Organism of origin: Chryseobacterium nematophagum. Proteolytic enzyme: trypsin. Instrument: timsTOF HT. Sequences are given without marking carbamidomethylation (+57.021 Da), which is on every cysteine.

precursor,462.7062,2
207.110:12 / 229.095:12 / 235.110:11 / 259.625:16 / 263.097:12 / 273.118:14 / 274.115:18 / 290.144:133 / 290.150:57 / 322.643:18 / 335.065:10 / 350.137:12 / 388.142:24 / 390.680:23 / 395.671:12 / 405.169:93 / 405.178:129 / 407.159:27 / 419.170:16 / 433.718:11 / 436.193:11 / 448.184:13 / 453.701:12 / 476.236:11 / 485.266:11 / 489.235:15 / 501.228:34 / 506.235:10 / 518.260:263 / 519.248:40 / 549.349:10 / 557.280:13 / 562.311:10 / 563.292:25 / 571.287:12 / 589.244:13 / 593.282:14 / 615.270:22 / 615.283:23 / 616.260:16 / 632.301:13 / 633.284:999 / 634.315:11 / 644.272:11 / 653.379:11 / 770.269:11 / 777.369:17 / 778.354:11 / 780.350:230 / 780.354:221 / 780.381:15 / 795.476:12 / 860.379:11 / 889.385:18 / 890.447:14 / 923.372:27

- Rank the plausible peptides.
  GSFDIDDR
P(correct): 0.99
Alternatives: none

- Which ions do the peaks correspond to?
  y2-NH3 273.12 | b3-H2O 274.12 | y2 290.14 | internal SFD 350.14 | y3-NH3 388.14 | y6++ 390.68 | y3 405.17 | b4 407.16 | parent-H2O++ 453.70 | y4-NH3 501.23 | y4 518.26 | y5-H2O 615.27 | y5-NH3 616.26 | y5 633.28 | y6 780.35

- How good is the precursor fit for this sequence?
  A theoretical m/z of 462.7065 puts the error at -0.7 ppm.

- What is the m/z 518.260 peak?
  The ion at m/z 518.260 is y4, corresponding to the last 4 residues (IDDR), charge 1+.

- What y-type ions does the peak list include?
  y2, y3, y4, y5 and y6.

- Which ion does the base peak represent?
  The signal at m/z 633.284 is annotated y5: the last 5 residues (DIDDR), charge 1+.